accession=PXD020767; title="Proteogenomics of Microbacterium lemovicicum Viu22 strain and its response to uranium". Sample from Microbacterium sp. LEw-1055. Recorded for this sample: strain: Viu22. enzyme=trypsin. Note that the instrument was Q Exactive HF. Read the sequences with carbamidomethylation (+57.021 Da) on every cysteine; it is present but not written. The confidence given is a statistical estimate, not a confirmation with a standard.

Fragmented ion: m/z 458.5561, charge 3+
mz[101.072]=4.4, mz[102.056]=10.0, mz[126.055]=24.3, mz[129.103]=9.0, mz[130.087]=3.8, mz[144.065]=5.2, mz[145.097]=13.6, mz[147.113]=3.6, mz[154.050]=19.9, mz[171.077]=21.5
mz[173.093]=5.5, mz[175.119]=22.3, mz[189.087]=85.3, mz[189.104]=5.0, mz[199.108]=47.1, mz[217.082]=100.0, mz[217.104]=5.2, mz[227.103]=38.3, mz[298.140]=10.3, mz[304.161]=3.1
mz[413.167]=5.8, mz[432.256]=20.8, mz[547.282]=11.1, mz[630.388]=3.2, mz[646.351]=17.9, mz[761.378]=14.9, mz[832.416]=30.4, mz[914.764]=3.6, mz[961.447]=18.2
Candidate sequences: {"SEVPEADVDKER": "99%"}
Mods: none
Formula: C56H92N16O24
Theoretical neutral mass: 1372.6470 Da
Error: -0.4 ppm
Explained intensity: 74%
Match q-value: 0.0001
Precursor neutral mass: 1372.646 Da
What each peak is: 102.056 = immonium E, 175.119 = y(1), 189.087 = a(2), 199.108 = PE-28 internal, 217.082 = b(2), 227.103 = PE internal, 298.140 = b(3)-18, 304.161 = y(2), 413.167 = PEAD internal, 432.256 = y(3), 547.282 = y(4), 646.351 = y(5), 761.378 = y(6), 832.416 = y(7)